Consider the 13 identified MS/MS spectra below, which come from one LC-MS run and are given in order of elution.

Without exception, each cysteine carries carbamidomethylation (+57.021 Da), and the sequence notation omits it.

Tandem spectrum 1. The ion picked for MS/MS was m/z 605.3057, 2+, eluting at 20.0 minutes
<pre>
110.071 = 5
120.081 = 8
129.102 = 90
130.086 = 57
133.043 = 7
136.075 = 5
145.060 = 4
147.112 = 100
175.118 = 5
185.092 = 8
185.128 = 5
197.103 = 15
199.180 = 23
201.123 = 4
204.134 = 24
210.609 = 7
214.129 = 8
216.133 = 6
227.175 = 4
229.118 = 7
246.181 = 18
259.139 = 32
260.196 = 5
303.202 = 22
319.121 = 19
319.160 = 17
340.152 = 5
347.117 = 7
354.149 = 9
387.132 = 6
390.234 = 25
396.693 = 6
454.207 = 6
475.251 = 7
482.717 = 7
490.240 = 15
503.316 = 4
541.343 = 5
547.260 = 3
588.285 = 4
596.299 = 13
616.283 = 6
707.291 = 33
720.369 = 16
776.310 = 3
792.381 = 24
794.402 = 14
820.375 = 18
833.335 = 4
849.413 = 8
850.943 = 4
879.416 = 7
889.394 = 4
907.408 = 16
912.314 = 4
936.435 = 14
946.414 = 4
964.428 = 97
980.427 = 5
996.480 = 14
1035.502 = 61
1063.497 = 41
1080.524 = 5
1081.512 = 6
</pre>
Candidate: GRFEGCISGVK (prob. 0.99)
Mass error: -0.3 ppm | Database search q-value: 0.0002 | Protein: EGF and laminin G domain-containing protein-like (LOC116295432, A0A6P8HRT5) | Neutral mass: 1208.597 Da
Peak annotations: y1 (147.112); y2 (246.181); y3 (303.202); y4 (390.234); y5 (503.316); y7 (720.369); y8 (849.413); y9 (996.480); b2 (214.129); b4 (490.240); b5 (547.260); b6 (707.291); b6 2+ (354.149); b7 (820.375); b8 (907.408); b8 2+ (454.207); b9 (964.428); b9 2+ (482.717); b10 (1063.497); y1-H2O (129.102); y1-NH3 (130.086); b2-NH3 (197.103); b8-H2O (889.394); b9-H2O (946.414); a7 (792.381); a8 (879.416); a9 (936.435); a10 (1035.502); precursor-H2O 2+ (596.299); int. SG (145.060); int. IS (201.123); imm F (120.081); imm C(cam) (133.043)

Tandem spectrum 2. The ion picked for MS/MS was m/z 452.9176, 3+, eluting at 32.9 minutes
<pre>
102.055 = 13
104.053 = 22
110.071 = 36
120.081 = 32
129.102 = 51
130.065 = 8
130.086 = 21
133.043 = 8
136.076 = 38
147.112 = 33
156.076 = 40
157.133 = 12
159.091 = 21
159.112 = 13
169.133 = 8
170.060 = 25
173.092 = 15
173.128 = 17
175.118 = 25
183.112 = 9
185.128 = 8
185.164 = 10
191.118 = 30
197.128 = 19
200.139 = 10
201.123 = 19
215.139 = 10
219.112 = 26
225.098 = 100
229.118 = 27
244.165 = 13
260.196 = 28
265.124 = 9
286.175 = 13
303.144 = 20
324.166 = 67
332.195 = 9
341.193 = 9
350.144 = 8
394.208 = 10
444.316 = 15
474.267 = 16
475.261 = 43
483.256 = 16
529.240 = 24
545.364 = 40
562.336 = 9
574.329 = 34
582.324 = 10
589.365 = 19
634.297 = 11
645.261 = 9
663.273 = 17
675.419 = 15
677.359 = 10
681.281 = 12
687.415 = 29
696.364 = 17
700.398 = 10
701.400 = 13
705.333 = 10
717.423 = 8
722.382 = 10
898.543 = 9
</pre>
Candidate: ETHETTITAIIK (prob. 0.90)
Mass error: +1.0 ppm | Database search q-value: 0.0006 | Protein: Titin-like isoform X3 (LOC116288075, A0A6P8HDK5) | Neutral mass: 1355.731 Da
Peak annotations: y1 (147.112); y2 (260.196); y4 (444.316); y5 (545.364); y1-H2O (129.102); y1-NH3 (130.086); b6-H2O (681.281); a1 (102.055); imm H (110.071)

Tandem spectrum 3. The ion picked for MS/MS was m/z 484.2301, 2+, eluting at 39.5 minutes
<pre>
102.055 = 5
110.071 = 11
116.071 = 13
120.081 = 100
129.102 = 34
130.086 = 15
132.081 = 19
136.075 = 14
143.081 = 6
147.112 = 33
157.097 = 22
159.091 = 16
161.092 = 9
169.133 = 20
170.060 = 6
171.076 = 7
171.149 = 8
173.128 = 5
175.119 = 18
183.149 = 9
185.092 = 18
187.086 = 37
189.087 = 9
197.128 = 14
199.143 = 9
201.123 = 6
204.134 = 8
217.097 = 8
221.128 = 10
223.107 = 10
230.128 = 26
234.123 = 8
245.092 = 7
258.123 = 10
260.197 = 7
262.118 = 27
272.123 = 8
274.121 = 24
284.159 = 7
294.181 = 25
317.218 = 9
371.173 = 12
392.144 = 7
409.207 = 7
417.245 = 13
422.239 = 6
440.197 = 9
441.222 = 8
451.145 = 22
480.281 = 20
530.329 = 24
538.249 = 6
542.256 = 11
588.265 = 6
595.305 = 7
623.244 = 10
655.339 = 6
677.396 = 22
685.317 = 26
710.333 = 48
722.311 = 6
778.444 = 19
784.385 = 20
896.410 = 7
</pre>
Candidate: AWDDYGIK (prob. 0.99)
Mass error: +1.0 ppm | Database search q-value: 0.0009 | Protein: Marginal zone B- and B1-cell-specific protein-like (LOC116292285, A0A6P8HKK5) | Neutral mass: 966.446 Da
Peak annotations: y1 (147.112); y2 (260.197); y3 (317.218); y4 (480.281); y5 (595.305); y6 (710.333); y7 (896.410); b2 (258.123); y1-H2O (129.102); y1-NH3 (130.086); y7-NH3 2+ (440.197); a2 (230.128); int. DDYG (451.145); imm Y (136.075); imm W (159.091)

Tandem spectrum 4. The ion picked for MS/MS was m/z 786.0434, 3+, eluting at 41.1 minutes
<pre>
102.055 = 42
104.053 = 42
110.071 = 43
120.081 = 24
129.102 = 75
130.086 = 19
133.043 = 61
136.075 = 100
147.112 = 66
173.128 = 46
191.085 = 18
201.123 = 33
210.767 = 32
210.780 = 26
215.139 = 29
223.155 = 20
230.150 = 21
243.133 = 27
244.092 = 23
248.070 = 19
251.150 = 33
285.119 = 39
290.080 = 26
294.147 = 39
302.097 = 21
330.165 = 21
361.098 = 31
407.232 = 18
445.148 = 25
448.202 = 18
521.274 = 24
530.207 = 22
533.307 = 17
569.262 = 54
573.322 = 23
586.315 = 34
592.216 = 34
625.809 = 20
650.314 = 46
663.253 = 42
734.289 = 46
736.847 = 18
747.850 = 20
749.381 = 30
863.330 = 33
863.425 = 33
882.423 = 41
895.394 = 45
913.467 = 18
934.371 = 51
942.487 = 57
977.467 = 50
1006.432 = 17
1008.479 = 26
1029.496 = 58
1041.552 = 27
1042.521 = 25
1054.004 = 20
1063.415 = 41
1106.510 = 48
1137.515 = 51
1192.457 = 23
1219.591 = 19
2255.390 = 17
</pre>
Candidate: KKFESDCIELENNVENLM[+15.9949]K (prob. 0.99)
Mass error: -0.1 ppm | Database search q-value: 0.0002 | Protein: Myosin heavy chain, striated muscle-like isoform X1 (LOC116299520, A0A6P8IE54) | Neutral mass: 2355.108 Da
Peak annotations: y1 (147.112); y2 (294.147); y3 (407.232); y4 (521.274); y5 (650.314); y6 (749.381); y7 (863.425); y8 (977.467); y9 (1106.510); y10 (1219.591); b2 2+ (129.102); b4 (533.307); b7 (895.394); b7 2+ (448.202); b8 (1008.479); b9 (1137.515); b9 2+ (569.262); b10 2+ (625.809); y1-NH3 (130.086); y2-CH4SO (230.150); y5-CH4SO (586.315); y8-CH4SO (913.467); imm E (102.055); imm M (104.053); imm F (120.081); imm C(cam) (133.043)

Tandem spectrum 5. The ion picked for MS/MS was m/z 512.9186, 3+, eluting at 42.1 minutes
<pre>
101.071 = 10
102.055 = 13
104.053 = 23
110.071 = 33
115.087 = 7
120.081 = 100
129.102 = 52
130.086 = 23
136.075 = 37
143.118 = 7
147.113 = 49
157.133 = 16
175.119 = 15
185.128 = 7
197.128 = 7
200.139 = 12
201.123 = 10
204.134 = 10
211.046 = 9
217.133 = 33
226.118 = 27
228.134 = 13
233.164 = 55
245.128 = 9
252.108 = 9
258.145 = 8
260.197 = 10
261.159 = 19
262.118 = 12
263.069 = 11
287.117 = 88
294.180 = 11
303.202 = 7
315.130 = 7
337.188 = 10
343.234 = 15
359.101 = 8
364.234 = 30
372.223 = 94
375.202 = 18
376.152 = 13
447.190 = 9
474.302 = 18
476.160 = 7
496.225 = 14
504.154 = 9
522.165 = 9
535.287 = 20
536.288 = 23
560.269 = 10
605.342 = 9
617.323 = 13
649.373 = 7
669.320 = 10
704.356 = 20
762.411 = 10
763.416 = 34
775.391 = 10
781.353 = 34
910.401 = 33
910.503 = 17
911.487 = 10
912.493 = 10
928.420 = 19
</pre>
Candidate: ALDM[+15.9949]IMAASGEQVGK (prob. 0.98)
Mass error: +1.0 ppm | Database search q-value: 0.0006 | Neutral mass: 1535.734 Da
Peak annotations: y1 (147.113); y2 (204.134); y3 (303.202); y6 (617.323); y7 (704.356); y8 (775.391); b2 (185.128); b4 (447.190); b5 (560.269); y1-H2O (129.102); y1-NH3 (130.086); a2 (157.133); imm Q (101.071); imm E (102.055); imm M (104.053)

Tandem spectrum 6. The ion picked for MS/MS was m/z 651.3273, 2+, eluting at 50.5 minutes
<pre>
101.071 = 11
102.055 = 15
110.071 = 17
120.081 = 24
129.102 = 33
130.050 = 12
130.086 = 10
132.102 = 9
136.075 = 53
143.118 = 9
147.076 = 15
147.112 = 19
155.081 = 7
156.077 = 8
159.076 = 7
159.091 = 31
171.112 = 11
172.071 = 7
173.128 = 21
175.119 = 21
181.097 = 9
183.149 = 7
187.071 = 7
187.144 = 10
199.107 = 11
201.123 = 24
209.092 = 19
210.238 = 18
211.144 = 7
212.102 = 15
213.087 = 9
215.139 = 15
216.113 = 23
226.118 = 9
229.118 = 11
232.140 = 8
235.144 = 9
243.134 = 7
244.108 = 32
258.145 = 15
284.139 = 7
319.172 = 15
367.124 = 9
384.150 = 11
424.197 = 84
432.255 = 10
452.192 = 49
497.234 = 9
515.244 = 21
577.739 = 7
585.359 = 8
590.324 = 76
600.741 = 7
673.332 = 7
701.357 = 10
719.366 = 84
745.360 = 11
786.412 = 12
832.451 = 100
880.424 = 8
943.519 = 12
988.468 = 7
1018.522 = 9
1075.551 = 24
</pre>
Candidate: EPGWLEGTISGR (prob. 0.99)
Mass error: -0.9 ppm | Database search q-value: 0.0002 | Protein: Rho GTPase-activating protein 26-like (LOC116296252, A0A6P8HXH7) | Neutral mass: 1300.640 Da
Peak annotations: y1 (175.119); y2 (232.140); y3 (319.172); y4 (432.255); y6 (590.324); y7 (719.366); y8 (832.451); y9 (1018.522); y10 (1075.551); y7-H2O (701.357); b2-H2O (209.092); b4-H2O (452.192); a1 (102.055); a2 (199.107); int. PG (155.081); int. GT (159.076); int. IS-CO (173.128); int. EG (187.071); int. TI-CO (187.144); int. IS (201.123); int. TI (215.139); int. GW-CO (216.113); int. LE (243.134); int. GW (244.108); int. ISG (258.145); imm W (159.091)

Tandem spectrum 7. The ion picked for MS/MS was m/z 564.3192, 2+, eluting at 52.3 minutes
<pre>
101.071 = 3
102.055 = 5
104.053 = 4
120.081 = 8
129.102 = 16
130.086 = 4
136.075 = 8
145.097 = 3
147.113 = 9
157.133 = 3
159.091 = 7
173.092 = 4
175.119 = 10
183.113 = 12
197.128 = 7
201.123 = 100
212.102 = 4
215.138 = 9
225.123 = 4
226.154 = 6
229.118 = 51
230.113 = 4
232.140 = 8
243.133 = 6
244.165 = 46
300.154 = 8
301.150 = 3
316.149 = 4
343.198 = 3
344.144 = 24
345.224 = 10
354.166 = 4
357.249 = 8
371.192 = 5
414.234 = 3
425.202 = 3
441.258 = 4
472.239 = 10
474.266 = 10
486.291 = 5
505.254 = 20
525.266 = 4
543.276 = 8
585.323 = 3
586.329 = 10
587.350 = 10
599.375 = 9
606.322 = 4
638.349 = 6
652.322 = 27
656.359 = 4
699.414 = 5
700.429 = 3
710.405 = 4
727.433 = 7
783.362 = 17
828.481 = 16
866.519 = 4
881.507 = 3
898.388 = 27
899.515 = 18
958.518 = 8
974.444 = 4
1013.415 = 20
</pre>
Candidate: DLATQLEIPK (prob. 0.99)
Mass error: +0.4 ppm | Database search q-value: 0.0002 | Protein: Uncharacterized protein LOC116294664 isoform X1 (LOC116294664, A0A6P8HZX9) | Neutral mass: 1126.624 Da
Peak annotations: y1 (147.113); y2 (244.165); y3 (357.249); y4 (486.291); y5 (599.375); y6 (727.433); y7 (828.481); y8 (899.515); b2 (229.118); b3 (300.154); y1-H2O (129.102); y1-NH3 (130.086); y2-H2O (226.154); y6-NH3 (710.405); y8-H2O (881.507); y8-H2O 2+ (441.258); a2 (201.123); int. AT-CO (145.097); int. AT (173.092); int. TQ-H2O (212.102); int. LE-CO (215.138); int. LE-H2O (225.123); int. TQ (230.113); int. LE (243.133); int. ATQ (301.150); int. TQL (343.198); int. QLE (371.192); int. LATQ (414.234); int. TQLE (472.239); imm Q (101.071); imm E (102.055)

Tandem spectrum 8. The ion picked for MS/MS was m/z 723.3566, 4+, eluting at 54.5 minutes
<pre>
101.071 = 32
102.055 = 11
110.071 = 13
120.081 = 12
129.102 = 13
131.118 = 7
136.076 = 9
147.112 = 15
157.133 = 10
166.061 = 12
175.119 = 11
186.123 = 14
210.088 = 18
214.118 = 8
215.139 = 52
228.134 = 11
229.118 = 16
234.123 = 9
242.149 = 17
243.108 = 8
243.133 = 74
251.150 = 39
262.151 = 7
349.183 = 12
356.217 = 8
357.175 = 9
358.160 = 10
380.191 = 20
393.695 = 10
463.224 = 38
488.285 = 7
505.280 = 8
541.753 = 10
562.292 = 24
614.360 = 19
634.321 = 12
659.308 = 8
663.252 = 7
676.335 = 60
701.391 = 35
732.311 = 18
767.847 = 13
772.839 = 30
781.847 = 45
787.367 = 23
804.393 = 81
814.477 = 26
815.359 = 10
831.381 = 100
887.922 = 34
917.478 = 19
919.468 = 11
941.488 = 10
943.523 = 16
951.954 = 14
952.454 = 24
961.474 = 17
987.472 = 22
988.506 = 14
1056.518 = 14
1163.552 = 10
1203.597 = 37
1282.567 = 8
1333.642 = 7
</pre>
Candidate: IHELEMDQNEHSVVIQALQNVNSSR (prob. 0.99)
Mass error: -2.3 ppm | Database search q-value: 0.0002 | Protein: Prefoldin subunit 2-like (LOC116291825, A0A6P8HEP8) | Neutral mass: 2889.397 Da
Peak annotations: y1 (175.119); y2 (262.151); y3 (349.183); y4 (463.224); y5 (562.292); y6 (676.335); y7 (804.393); y8 (917.478); y9 (988.506); b2 (251.150); b3 (380.191); b12 2+ (732.311); b13 2+ (781.847); b14 2+ (831.381); b15 2+ (887.922); b16 2+ (951.954); b17 2+ (987.472); y6-NH3 (659.308); y7-NH3 (787.367); y7-H2O 2+ (393.695); b13-H2O 2+ (772.839); int. NV-CO (186.123); int. NV (214.118); int. EL-CO (215.139); int. IQ (242.149); int. QN (243.108); int. EL (243.133); imm Q (101.071); imm E (102.055); imm H (110.071); b16 2+ isotope (952.454)

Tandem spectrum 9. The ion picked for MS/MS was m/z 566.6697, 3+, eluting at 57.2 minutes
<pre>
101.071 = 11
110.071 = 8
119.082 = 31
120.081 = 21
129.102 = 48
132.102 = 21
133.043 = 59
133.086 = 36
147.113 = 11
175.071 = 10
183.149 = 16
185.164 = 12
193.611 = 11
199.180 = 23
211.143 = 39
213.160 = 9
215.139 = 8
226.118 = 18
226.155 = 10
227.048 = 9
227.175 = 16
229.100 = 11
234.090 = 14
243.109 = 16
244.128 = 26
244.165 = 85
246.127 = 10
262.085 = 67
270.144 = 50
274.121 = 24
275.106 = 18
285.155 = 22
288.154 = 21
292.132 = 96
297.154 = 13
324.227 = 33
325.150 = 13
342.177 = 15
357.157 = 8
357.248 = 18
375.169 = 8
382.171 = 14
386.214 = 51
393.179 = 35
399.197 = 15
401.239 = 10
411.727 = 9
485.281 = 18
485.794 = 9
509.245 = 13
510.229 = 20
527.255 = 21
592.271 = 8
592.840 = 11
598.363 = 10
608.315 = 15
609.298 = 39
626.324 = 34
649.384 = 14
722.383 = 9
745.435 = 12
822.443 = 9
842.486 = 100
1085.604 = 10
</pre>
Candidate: SSLIIVDKPFIVPGGR (prob. 0.99)
Mass error: -0.2 ppm | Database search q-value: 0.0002 | Protein: Trehalase (LOC116286713, A0A6P8H9K1) | Neutral mass: 1696.987 Da
Peak annotations: y4 (386.214); y4 2+ (193.611); y5 (485.281); y6 (598.363); y7 (745.435); y8 (842.486); y9 2+ (485.794); y10 (1085.604); y11 2+ (592.840); y12 2+ (649.384); b2 (175.071); b3 (288.154); b4 (401.239); b3-H2O (270.144); imm F (120.081)

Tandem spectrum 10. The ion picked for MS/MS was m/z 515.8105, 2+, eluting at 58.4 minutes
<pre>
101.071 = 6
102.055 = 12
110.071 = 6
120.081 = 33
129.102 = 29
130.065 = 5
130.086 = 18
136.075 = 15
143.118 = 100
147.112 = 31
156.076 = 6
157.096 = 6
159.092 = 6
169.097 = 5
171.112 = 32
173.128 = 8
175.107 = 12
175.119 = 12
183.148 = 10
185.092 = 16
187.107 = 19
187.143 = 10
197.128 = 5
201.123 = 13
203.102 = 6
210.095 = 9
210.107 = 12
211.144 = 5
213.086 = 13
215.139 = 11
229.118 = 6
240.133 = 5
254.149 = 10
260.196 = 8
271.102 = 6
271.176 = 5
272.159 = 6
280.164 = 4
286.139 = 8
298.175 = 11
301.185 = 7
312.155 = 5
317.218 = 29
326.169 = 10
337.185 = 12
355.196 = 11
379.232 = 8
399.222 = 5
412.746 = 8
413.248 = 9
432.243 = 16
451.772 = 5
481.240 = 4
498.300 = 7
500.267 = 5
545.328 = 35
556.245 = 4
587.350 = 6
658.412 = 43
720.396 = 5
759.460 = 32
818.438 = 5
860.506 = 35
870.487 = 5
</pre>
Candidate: GLTTLLDGIK (prob. 0.99)
Mass error: -0.5 ppm | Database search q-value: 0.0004 | Protein: Deleted in malignant brain tumors 1 protein-like (LOC116299051, A0A6P8I4Q3) | Neutral mass: 1029.606 Da
Peak annotations: y1 (147.112); y2 (260.196); y3 (317.218); y4 (432.243); y5 (545.328); y6 (658.412); y7 (759.460); y8 (860.506); b2 (171.112); b3 (272.159); y1-H2O (129.102); y1-NH3 (130.086); b3-H2O (254.149); b4-H2O (355.196); a2 (143.118); int. TT-CO (175.107); int. TT-H2O (185.092); int. LT-CO (187.143); int. LT-H2O (197.128); int. LD-CO (201.123); int. TT (203.102); int. LT (215.139); int. LD (229.118); int. LDG (286.139); int. LLDG (399.222)

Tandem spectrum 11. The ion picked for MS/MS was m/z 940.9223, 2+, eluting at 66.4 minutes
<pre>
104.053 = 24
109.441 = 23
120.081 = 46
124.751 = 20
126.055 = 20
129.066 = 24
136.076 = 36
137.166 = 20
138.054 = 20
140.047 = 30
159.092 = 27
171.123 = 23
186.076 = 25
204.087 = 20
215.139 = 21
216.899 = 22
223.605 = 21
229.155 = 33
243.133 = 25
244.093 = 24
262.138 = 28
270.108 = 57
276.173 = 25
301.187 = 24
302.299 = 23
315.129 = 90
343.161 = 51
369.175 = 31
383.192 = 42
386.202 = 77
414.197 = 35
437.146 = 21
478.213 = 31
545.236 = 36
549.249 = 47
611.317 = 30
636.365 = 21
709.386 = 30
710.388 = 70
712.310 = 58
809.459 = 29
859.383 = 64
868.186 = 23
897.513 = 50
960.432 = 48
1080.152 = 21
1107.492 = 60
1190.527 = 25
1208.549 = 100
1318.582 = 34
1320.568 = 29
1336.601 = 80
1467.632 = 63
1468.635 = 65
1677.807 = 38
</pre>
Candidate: AGADVMQTFTFYASEDK (prob. 0.99)
Mass error: +0.1 ppm | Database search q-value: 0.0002 | Neutral mass: 1879.830 Da
Peak annotations: y2 (262.138); y4 (478.213); y5 (549.249); y6 (712.310); y7 (859.383); y8 (960.432); y9 (1107.492); y10 (1208.549); y11 (1336.601); y12 (1467.632); b2 (129.066); b4 (315.129); b5 (414.197); b6 (545.236); y10-H2O (1190.527); y11-H2O (1318.582); a5 (386.202); int. GAD (244.093); int. GADV (343.161); imm M (104.053); imm F (120.081); imm Y (136.076); y12 isotope (1468.635)

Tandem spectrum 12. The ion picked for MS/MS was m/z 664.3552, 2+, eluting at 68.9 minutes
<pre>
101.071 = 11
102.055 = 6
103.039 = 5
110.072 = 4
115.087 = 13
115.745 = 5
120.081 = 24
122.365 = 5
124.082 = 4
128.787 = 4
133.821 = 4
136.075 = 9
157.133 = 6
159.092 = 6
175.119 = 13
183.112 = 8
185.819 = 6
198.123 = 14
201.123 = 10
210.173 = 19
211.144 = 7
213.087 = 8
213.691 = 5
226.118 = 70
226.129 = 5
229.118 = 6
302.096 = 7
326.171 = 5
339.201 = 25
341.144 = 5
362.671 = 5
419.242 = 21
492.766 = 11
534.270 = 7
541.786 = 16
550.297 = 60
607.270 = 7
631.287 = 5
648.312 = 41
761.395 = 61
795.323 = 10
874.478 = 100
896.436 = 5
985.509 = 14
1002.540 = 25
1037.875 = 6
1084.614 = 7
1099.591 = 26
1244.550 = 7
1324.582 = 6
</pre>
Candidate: LDPQLLNDLMR (prob. 0.99)
Mass error: -0.5 ppm | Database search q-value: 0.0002 | Protein: Neurocalcin homolog (LOC116302486, A0A6P8IL09) | Neutral mass: 1326.696 Da
Peak annotations: y1 (175.119); y3 (419.242); y4 (534.270); y5 (648.312); y6 (761.395); y7 (874.478); y8 (1002.540); y9 (1099.591); y9 2+ (550.297); b2 (229.118); b3 (326.171); y5-NH3 (631.287); y8-NH3 (985.509); y8-H2O 2+ (492.766); y9-NH3 2+ (541.786); a2 (201.123); int. PQ-CO (198.123); int. DP (213.087); int. PQ (226.118); int. PQL (339.201); int. DPQ (341.144); imm Q (101.071)

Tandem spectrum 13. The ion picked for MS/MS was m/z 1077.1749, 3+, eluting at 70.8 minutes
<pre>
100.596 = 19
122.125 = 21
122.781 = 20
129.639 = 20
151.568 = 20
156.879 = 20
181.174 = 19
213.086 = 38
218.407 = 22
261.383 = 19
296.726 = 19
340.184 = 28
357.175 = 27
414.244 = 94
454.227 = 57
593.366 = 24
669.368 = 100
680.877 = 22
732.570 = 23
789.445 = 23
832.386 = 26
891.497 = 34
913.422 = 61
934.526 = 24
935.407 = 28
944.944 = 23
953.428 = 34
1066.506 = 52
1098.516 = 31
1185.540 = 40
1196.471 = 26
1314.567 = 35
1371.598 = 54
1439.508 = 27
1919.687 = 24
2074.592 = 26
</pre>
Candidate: AVEYLM[+15.9949]TEIPEIPDLQGESGEDQPSAPAAR (prob. 0.90)
Mass error: -3.2 ppm | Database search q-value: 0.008 | Neutral mass: 3228.503 Da
Peak annotations: y4 (414.244); y7 (669.368); y11 (1098.516); y12 (1185.540); y13 (1314.567); y14 (1371.598); b8 (953.428); b9 (1066.506); b8-H2O (935.407); int. EIP (340.184); int. DLQ (357.175); int. PDLQ (454.227)

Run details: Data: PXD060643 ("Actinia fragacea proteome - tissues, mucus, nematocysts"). Material from Actinia fragacea was analysed. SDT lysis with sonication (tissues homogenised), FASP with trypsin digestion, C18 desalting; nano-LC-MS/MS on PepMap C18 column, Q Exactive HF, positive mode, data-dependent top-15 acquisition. The sample: extract: SDT buffer protein extract, trypsin digest. The peptides come from proteins digested with trypsin. Instrument used: Q Exactive HF.